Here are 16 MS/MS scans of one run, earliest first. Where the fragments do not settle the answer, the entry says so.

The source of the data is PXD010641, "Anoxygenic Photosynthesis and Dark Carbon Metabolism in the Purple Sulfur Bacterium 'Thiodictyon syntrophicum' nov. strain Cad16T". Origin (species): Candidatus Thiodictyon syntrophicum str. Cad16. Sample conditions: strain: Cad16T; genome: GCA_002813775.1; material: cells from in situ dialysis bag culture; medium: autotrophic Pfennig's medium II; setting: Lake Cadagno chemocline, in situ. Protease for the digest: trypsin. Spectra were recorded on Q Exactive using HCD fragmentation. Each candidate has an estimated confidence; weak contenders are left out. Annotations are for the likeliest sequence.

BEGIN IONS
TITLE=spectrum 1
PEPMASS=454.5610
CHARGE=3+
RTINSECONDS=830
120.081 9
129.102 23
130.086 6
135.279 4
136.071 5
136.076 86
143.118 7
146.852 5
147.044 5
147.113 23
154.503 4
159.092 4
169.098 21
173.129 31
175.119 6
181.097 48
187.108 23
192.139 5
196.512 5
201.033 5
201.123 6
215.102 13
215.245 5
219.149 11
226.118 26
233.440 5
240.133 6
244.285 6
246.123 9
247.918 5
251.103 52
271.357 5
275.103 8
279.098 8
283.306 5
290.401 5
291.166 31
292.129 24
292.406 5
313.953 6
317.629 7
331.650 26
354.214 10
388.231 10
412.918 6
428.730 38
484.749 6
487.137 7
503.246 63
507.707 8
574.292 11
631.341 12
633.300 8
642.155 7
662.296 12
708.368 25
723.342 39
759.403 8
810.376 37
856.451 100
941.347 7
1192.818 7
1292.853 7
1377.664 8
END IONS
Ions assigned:
y1-H2O	129.102
y1-NH3	130.086
imm(Y)	136.076
y1	147.113
a2	187.108
b2	215.102
int QP	226.118
int DY-CO	251.103
int DY	279.098
y3	291.166
int YQ	292.129
int PQK	354.214
y8++	428.730
y5	503.246
y10++	574.292
y6	631.341
y7	759.403
y8	856.451
Rank 1: VDYQPQKPDGSK (near certain)
Matched intensity: 54%; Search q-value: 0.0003

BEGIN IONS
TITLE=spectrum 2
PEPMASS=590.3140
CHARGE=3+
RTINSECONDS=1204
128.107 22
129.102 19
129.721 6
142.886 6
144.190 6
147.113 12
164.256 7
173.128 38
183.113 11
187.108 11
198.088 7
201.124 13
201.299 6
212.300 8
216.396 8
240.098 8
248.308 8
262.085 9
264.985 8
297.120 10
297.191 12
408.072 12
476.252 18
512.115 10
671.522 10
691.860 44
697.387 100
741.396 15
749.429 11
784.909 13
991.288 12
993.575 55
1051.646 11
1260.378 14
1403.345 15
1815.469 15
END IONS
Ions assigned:
y1-H2O	129.102
y1	147.113
a2	173.128
b2-H2O	183.113
int SV	187.108
b2	201.124
int NM[Oxidation]	262.085
int PAK	297.191
y12++	691.860
y6	697.387
y13++	741.396
y14++	784.909
y9	993.575
Rank 1: VTSVNM[Oxidation]QPAKPPEQVK (very likely)
Matched intensity: 60%; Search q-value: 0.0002

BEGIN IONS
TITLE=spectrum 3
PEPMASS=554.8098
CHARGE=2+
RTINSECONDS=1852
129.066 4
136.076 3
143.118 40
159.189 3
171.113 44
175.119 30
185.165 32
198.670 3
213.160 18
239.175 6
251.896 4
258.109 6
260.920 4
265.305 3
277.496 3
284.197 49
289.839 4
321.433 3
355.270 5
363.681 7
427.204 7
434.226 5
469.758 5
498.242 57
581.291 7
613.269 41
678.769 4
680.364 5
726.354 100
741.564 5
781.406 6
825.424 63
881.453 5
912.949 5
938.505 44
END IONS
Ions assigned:
a2	143.118
b2	171.113
y1	175.119
int VI-CO	185.165
int VI	213.160
b3	284.197
y6++	363.681
y3	427.204
y8++	469.758
y4	498.242
y5	613.269
y6	726.354
y7	825.424
y8	938.505
Rank 1: AVIVLDAHDR (near certain)
Matched intensity: 85%; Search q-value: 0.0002
Another precursor seems to contribute: AGEATVFTEGK (2+), giving b2 129.066, b3 258.109, y4 434.226, y5 581.291, y6 680.364, y7 781.406

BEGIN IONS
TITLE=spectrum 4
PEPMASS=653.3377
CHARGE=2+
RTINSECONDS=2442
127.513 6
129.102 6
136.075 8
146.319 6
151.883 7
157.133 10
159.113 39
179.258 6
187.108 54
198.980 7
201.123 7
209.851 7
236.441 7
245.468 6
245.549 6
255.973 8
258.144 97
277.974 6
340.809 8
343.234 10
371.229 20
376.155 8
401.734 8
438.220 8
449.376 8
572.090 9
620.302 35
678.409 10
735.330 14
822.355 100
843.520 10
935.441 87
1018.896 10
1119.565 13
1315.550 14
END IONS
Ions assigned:
a2	159.113
b2	187.108
int IS	201.123
b3	258.144
a4	343.234
b4	371.229
y6	620.302
y7	735.330
y8	822.355
y9	935.441
y11	1119.565
Rank 1: SVALISDTTEGGR (near certain)
Matched intensity: 72%; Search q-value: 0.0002

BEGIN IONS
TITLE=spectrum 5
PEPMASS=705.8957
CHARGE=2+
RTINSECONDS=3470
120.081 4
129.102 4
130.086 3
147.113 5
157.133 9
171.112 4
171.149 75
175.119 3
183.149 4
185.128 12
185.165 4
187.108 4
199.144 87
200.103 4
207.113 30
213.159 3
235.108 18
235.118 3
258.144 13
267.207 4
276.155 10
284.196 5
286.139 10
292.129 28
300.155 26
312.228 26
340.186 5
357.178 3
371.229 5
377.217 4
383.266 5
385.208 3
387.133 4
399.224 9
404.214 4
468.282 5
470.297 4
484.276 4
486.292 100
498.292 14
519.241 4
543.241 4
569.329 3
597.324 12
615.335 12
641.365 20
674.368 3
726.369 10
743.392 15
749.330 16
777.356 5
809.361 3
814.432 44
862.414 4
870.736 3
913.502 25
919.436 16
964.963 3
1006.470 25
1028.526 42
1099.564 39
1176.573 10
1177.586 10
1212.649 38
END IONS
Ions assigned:
y1-H2O	129.102
y1-NH3	130.086
y1	147.113
int LA-CO	157.133
int VA	171.112
a2	171.149
int LA	185.128
int VL-CO	185.165
b2	199.144
int AQ	200.103
int VL	213.159
y2-H2O	258.144
y2	276.155
int VLA	284.196
int ADV	286.139
int LAD	300.155
b3	312.228
int EPL	340.186
int ADVA	357.178
y3-H2O	371.229
b4	383.266
int VLAD	399.224
y4-H2O	468.282
a5	470.297
y4	486.292
b5	498.292
y5-H2O	597.324
y5	615.335
y6-NH3	726.369
y6	743.392
y7	814.432
y8	913.502
y9	1028.526
y10	1099.564
y11	1212.649
Rank 1: VVLADVAQEPLEK (near certain)
Matched intensity: 73%; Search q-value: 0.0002

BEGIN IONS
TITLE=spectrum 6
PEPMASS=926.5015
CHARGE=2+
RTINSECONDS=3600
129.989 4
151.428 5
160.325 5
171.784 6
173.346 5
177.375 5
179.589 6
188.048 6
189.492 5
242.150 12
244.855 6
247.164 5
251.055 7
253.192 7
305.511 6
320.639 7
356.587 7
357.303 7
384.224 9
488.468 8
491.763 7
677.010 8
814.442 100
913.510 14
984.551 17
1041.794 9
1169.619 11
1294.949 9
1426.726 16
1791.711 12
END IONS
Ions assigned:
b3	242.150
y8	814.442
y9	913.510
y10	984.551
y12	1169.619
y15	1426.726
Rank 1: LGAALAADGQAVPAGEALTR (very likely)
Matched intensity: 52%; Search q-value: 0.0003

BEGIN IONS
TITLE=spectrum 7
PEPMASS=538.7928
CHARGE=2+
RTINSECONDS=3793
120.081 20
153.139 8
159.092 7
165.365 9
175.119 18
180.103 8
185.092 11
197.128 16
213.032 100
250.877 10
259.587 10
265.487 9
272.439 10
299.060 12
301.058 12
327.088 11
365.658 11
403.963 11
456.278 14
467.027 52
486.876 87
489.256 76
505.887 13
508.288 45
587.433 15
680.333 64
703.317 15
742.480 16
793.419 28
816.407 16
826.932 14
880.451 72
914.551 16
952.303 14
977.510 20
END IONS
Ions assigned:
imm(F)	120.081
y1	175.119
int PS	185.092
b2	197.128
y9++	489.256
y4	508.288
y6	680.333
y7	793.419
y8	880.451
y9	977.510
Rank 1: VPSLGDFVSR (near certain)
Matched intensity: 42%; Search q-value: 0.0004

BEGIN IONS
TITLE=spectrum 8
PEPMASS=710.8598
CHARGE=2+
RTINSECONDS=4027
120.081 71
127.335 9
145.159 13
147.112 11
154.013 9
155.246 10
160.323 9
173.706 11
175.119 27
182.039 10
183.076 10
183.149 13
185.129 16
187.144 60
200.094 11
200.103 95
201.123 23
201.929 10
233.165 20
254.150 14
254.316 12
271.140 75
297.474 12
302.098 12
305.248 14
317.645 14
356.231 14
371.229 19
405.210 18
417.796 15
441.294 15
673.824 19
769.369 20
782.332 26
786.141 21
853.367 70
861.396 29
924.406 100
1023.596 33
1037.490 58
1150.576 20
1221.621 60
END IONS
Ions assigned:
imm(F)	120.081
y1	175.119
b2-NH3	183.076
int AL	185.129
b2	200.103
b3	271.140
y3	405.210
y6	782.332
y7	853.367
y8	924.406
y9	1037.490
y10	1150.576
y11	1221.621
Rank 1: AQALLAAFDDTER (near certain)
Matched intensity: 57%; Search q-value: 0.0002

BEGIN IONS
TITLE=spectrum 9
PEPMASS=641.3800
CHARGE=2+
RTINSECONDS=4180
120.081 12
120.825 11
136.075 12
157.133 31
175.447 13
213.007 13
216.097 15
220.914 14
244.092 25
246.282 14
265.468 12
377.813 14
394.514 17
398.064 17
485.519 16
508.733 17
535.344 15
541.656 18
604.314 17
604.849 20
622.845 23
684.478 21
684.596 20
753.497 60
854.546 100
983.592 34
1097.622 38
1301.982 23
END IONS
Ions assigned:
a2	157.133
int NE-CO	216.097
int NE	244.092
y7	753.497
y8	854.546
y9	983.592
y10	1097.622
Rank 1: ALNETLPLALAR (very likely)
Matched intensity: 47%; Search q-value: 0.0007

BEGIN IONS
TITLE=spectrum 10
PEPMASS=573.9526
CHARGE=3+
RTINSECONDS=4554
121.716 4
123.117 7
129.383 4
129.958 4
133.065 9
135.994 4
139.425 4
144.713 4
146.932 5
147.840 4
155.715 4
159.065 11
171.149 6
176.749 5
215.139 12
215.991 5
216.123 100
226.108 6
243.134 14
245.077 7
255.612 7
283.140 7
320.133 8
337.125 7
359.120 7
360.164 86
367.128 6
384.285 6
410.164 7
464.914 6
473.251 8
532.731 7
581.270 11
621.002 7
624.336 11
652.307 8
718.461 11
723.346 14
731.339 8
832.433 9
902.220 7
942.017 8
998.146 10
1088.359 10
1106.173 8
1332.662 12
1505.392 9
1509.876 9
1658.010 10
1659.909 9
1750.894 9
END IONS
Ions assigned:
a2	215.139
b2	243.134
y5	581.270
b6	624.336
y6	652.307
y7	723.346
Rank 1: LEVPANLMEAATM[Oxidation]TGR (very likely)
Matched intensity: 13%; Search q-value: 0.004

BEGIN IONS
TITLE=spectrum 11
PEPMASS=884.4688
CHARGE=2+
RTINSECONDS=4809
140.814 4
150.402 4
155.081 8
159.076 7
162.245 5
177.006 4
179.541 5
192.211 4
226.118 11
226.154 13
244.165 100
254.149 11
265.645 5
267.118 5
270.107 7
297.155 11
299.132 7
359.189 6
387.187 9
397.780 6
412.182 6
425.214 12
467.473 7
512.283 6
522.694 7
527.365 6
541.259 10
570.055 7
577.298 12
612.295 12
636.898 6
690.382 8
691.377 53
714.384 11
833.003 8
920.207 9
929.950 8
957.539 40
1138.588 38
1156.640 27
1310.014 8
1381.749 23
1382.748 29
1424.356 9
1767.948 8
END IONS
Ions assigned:
int PG	155.081
b2	159.076
int PGA	226.118
y2-H2O	226.154
y2	244.165
b3-H2O	254.149
int DPG	270.107
int PGAA	297.155
y3	359.189
b4	387.187
int PGAAQ	425.214
b6	541.259
y5	577.298
b7	612.295
y6	690.382
y14++	691.377
y9	957.539
y11	1156.640
y14	1381.749
y14 iso1	1382.748
Rank 1: GTLDPGAAQGPLLAFDPK (near certain)
Matched intensity: 68%; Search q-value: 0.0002

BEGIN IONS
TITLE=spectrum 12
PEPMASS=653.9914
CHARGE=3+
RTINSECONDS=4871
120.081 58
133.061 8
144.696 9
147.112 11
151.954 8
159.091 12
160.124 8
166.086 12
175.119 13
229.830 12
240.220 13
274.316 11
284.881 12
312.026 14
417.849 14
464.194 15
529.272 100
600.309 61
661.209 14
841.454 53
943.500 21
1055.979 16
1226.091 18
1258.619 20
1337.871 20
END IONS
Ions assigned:
imm(F)	120.081
imm(W)	159.091
y1	175.119
b5	529.272
y6	600.309
y9	841.454
Rank 1: AWGLTDAQFEGAIAGPAER (toss-up)

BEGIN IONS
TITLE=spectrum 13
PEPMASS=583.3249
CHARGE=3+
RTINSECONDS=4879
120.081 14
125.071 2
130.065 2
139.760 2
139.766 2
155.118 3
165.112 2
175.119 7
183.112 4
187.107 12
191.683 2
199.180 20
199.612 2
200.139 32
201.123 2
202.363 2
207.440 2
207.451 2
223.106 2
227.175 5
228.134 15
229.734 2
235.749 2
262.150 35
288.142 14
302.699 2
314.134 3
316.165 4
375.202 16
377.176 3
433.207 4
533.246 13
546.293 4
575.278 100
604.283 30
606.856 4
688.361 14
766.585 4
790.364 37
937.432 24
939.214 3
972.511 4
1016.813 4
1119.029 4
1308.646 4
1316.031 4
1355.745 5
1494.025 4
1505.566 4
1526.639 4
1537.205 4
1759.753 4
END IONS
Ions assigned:
y1	175.119
int IS-H2O	183.112
a2	199.180
int NI-CO	200.139
int IS	201.123
b2	227.175
int NI	228.134
y2	262.150
y5++	288.142
int PTD	314.134
y3	377.176
y5	575.278
y6	688.361
y9	972.511
Rank 1: LISYVTVGNIIPTDSR (very likely)
Matched intensity: 51%; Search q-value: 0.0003

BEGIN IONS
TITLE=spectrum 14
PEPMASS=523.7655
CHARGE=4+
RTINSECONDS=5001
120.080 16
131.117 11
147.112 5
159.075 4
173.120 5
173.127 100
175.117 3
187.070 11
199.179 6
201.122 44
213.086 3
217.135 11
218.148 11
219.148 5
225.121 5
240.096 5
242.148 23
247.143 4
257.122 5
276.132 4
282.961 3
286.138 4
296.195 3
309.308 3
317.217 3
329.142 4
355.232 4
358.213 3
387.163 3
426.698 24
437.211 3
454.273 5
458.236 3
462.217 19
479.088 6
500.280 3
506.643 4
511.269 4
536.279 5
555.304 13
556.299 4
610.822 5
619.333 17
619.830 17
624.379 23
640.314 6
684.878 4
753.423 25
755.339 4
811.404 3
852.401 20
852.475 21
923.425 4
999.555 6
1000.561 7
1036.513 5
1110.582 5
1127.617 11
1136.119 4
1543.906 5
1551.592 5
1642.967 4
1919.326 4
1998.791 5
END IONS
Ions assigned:
a2	159.075
y1	175.117
b2	187.070
b3	286.138
y7++	426.698
y8++	462.217
y4	511.269
y5	640.314
y6	755.339
y7	852.401
y8	923.425
y9	1036.513
Rank 1: DAVAAADVVMILAPDEHQAR (very likely)
Matched intensity: 18%; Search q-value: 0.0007
Another precursor seems to contribute: SLLQQFVEGLHVAK (3+), giving y1 147.112, b2 201.122, y2 218.148, y3 317.217, y4 454.273, y6 624.379, y7 753.423, y9 999.555, y10 1127.617

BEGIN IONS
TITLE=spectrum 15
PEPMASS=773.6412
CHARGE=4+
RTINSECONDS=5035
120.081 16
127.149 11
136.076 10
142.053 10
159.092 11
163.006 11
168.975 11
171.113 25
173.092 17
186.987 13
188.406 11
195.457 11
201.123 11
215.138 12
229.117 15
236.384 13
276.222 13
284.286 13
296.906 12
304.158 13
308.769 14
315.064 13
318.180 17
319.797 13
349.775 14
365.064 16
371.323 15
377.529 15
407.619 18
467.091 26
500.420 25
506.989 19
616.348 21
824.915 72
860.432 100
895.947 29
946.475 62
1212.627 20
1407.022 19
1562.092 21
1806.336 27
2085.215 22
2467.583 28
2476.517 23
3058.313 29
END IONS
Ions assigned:
imm(F)	120.081
b2	171.113
int AVF	318.180
b6	616.348
y15++	824.915
y16++	860.432
y17++	895.947
y8	946.475
Rank 1: VAVFAQGANAEAATAAGADRVGFEDLAEEIK (toss-up)

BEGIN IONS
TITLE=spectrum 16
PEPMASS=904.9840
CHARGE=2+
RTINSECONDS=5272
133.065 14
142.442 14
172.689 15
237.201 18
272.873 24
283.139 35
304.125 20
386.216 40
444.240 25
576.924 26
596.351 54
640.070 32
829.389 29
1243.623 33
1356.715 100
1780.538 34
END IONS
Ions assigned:
int PGAG	283.139
y4	386.216
y6	596.351
y11	1243.623
y12	1356.715
Rank 1: APGAGVLEFELEPLPGGR (toss-up)